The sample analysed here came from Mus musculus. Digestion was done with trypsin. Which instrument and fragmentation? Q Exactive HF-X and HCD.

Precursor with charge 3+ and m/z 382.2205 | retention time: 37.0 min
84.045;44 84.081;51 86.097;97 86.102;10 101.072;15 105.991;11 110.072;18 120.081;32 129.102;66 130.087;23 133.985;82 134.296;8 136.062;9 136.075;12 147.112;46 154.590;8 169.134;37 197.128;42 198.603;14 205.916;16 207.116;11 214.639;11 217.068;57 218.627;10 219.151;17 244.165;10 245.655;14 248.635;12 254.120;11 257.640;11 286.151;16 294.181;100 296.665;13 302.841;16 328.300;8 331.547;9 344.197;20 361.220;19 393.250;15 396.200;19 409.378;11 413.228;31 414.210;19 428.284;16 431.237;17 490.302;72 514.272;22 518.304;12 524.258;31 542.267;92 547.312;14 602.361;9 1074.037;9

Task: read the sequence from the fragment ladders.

With m/z 382.2205 and charge 3+, the precursor has a neutral mass of 1143.640 Da.

y ions, from the C-terminus, starting at water plus a proton (19.018):
y1 147.112: +128.094 = K
y2 294.181: +147.069 = F
y3 393.250: +99.069 = V
y4 490.302: +97.052 = P
Delta mass, final y ion to intact peptide (MH+): 654.34 = a gap that this step does not resolve

b series, N-terminal residue first, counted from a proton (1.007):
b2 286.151: +285.144 = a gap that could be E + R, or V + W
b3 414.210: +128.059 = Q
b4 542.267: +128.057 = Q

Joining the ladders at b 542.267 and y 490.302: 113.09 = L/I

These steps get as far as <285.144>QQLPVFK, leaving the gaps open. Mass does not tell L from I, so L stands for either.

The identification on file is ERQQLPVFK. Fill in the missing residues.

285.144 = ER (calculated 285.144)
Its calculated mass is 1143.640 Da, and the precursor gives 1143.640.

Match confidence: 0.99
Fragment ions: 84.045 is Imm-E-H2O | 84.081 is Imm-K-NH3 | 86.097 is Imm-L/I | 101.072 is Imm-Q | 120.081 is Imm-F | 129.102 is y1-H2O | 130.087 is y1-NH3 | 147.112 is y1 | 197.128 is y3++ | 198.603 is b3-H2O++ | 245.655 is y4++ | 286.151 is b2 | 294.181 is y2 | 344.197 is internal PVF | 393.250 is y3 | 396.200 is b3-H2O | 413.228 is internal RQQ | 414.210 is b3 | 490.302 is y4 | 514.272 is a4 | 524.258 is b4-H2O | 542.267 is b4